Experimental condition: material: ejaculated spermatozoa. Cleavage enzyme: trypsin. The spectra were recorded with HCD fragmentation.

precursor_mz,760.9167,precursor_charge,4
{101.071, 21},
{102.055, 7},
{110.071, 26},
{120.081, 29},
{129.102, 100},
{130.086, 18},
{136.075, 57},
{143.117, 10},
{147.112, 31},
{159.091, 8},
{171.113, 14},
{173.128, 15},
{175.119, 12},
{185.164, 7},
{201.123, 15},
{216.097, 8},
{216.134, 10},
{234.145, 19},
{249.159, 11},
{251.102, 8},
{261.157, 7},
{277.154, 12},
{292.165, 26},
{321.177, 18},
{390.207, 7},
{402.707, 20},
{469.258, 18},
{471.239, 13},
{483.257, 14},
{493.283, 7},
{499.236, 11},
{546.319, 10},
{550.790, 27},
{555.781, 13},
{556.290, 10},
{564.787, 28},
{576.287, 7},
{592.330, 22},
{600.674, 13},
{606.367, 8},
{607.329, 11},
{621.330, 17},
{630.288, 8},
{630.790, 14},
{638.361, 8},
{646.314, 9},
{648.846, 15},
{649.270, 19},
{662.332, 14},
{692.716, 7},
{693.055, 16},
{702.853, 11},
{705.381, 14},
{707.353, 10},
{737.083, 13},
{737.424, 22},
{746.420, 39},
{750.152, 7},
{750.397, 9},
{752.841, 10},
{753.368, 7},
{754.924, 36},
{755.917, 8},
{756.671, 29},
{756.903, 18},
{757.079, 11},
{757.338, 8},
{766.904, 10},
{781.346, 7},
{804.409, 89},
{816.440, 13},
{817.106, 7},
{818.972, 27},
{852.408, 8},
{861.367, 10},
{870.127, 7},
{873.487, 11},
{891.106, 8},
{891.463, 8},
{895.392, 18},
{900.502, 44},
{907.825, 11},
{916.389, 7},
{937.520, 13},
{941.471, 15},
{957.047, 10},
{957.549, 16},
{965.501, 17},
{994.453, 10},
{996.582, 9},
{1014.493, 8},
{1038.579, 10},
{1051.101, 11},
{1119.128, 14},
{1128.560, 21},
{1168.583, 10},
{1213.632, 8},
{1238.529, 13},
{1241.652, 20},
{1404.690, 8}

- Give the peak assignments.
  * 147.112 = y1+
* 234.145 = y2+
* 321.177 = y3+
* 592.330 = y6+
* 707.353 = y7+
* 804.409 = y8+
* 402.707 = y8++
* 941.471 = y9+
* 471.239 = y9++
* 1168.583 = y11+
* 390.207 = y11+++
* 648.846 = y12++
* 705.381 = y13++
* 754.924 = y14++
* 818.972 = y15++
* 546.319 = y15+++
* 900.502 = y16++
* 600.674 = y16+++
* 957.047 = y17++
* 638.361 = y17+++
* 1038.579 = y18++
* 692.716 = y18+++
* 852.408 = b7+
* 965.501 = b8+
* 483.257 = b8++
* 1128.560 = b9+
* 564.787 = b9++
* 1241.652 = b10+
* 621.330 = b10++
* 1404.690 = b11+
* 702.853 = b11++
* 766.904 = b12++
* 816.440 = b13++
* 1119.128 = b18++
* 746.420 = b18+++
* 817.106 = b20+++
* 129.102 = y1-H2O+
* 130.086 = y1-NH3+
* 216.134 = y2-H2O+
* 576.287 = y11-NH3++
* 555.781 = b9-H2O++
* 756.671 = prec-NH3++++
* 143.117 = internal-GI-CO
* 171.113 = internal-GI
* 173.128 = internal-SI-CO
* 201.123 = internal-SI
* 249.159 = internal-IY-CO
* 251.102 = internal-SY
* 277.154 = internal-IY
* 292.165 = internal-YK
* 493.283 = internal-KQVH
* 101.071 = Imm-Q
* 102.055 = Imm-E
* 110.071 = Imm-H
* 136.075 = Imm-Y
* 693.055 = y18+++ iso1
* 957.549 = y17++ iso1

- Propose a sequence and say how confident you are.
  TRKESYSIYIYKVLKQVHPDTGISSK
Estimated probability: 99%